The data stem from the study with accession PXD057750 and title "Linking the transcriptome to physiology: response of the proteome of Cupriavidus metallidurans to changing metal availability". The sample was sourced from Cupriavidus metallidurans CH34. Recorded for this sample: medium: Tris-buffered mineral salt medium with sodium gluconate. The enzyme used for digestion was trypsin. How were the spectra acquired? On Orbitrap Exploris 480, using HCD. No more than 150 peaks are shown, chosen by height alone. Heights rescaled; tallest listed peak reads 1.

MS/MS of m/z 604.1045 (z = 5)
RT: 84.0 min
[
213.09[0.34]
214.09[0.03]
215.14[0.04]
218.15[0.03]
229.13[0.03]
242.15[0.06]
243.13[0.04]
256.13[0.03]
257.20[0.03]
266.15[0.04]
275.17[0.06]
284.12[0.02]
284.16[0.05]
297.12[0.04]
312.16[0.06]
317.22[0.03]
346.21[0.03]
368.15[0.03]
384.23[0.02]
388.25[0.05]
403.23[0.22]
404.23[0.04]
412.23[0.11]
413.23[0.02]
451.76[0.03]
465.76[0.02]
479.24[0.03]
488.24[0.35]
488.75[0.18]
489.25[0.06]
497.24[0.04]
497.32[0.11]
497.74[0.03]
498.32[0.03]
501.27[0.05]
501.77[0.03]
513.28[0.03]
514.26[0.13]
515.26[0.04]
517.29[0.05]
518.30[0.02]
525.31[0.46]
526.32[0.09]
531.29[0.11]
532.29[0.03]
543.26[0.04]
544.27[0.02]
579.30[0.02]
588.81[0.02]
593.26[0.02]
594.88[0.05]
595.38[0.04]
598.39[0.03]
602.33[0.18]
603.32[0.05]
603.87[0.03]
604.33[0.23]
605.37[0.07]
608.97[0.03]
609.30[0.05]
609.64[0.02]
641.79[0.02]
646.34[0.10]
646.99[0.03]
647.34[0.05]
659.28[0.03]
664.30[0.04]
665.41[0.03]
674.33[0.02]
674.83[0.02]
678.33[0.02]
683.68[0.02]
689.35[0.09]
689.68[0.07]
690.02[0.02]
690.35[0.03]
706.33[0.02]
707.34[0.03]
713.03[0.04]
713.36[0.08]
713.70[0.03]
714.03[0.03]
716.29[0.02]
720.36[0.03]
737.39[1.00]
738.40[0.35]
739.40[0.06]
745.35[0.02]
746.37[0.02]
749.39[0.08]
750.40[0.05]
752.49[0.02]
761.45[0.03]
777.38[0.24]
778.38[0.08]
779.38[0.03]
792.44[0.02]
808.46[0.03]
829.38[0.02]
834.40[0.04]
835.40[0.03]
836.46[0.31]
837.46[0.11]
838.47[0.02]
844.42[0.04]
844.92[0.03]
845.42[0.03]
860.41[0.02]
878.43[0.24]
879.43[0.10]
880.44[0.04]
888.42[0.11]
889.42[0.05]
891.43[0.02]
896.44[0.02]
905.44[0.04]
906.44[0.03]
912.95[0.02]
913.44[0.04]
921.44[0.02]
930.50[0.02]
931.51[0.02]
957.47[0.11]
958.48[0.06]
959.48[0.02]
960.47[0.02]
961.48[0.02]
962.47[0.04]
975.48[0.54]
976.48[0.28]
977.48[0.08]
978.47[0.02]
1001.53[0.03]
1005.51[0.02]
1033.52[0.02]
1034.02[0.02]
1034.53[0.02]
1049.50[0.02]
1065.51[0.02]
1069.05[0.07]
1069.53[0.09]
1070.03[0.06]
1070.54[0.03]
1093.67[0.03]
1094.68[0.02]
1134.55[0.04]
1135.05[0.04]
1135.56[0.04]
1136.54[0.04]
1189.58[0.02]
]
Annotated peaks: 403.23 = y5 | 602.33 = y7 | 514.26 = y6-NH3 | 888.42 = y28³⁺ | 531.29 = y6 | 957.47 = b30³⁺ | 689.35 = b21³⁺ | 749.39 = y8 | 713.36 = b22³⁺ M+1 | 1069.05 = b22²⁺ | 689.68 = b21³⁺ M+1 | 242.15 = internal LAG | 275.17 = y3 | 284.16 = internal SPV | 501.27 = b9²⁺ | 750.40 = y8 M+1 | 266.15 = y6²⁺ | 1135.05 = b23²⁺ M+1 | 515.26 = y6-NH3 M+1 | 1134.55 = b23²⁺ | 713.03 = b22³⁺ | 404.23 = y5 M+1 | 844.42 = b17²⁺ | 690.35 = b21³⁺ M+3 | 257.20 = b2 | 346.21 = y4 | 1001.53 = b9 | 713.70 = b22³⁺ M+2 | 608.97 = b18³⁺ | 532.29 = y6 M+1 | 501.77 = b9²⁺ M+1 | 845.42 = b17²⁺ M+2 | 844.92 = b17²⁺ M+1 | 714.03 = b22³⁺ M+3 | 218.15 = y2 | 930.50 = b8 | 912.95 = b18²⁺ | 960.47 = b19-H2O²⁺ | 690.02 = b21³⁺ M+2 | 921.44 = y20²⁺ | 1034.02 = b21²⁺ M+1 | 674.83 = b13²⁺ M+1 | 284.12 = internal PGE | 674.33 = b13²⁺ | 465.76 = b8²⁺ | 746.37 = b15²⁺ | 384.23 = b7²⁺ | 579.30 = b11-H2O²⁺ | 1033.52 = b21²⁺
Candidates, best first:
* KKPGELNYASSGN(deam)GSPVHLAGAMFAQGAGAK [95%]
Modified residues: deamidation on N13
Monoisotopic mass: 3015.4873 Da
Mass error: -0.4 ppm
Share of listed intensity explained: 24%
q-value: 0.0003
Taxon: Cupriavidus metallidurans
Order taken from the database: G4-N7, G12-N13, G14-S15, P16-V17, L19-G21